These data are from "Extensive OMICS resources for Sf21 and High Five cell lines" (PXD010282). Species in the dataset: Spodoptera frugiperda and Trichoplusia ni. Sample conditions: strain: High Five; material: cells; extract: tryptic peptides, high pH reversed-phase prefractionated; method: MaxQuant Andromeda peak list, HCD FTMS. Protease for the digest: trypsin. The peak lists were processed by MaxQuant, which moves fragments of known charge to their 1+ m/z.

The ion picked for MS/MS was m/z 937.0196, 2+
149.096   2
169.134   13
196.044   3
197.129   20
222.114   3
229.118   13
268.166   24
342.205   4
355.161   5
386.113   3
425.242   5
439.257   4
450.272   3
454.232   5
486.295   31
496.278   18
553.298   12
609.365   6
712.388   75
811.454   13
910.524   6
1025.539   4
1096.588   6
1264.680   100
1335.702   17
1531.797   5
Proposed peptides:
1. IDLPVAPAADVVPEPELK (confidence 99%)
Modifications: none
Molecular formula: C86H141N19O27
Calculated monoisotopic mass: 1872.0244 Da
Mass error: +0.1 ppm
Cleavages seen: 11 of 17
Species: Trichoplusia ni
Residues the ladder does not order: I1-D2, P7-A8, P13-E14, P15-K18
What each peak is: 169.13 is internal PV-CO, 197.13 is internal PV, 229.12 is b_2+, 268.17 is internal PVA, 342.21 is b_3+, 355.16 is internal PAAD, 425.24 is internal DLPV, 439.26 is b_4+, 454.23 is internal PAADV, 486.30 is y_4+, 553.30 is internal PAADVV, 609.37 is b_6+, 712.39 is y_6+, 811.45 is y_7+, 910.52 is y_8+, 1025.54 is y_9+, 1096.59 is y_10+, 1264.68 is y_12+, 1335.70 is y_13+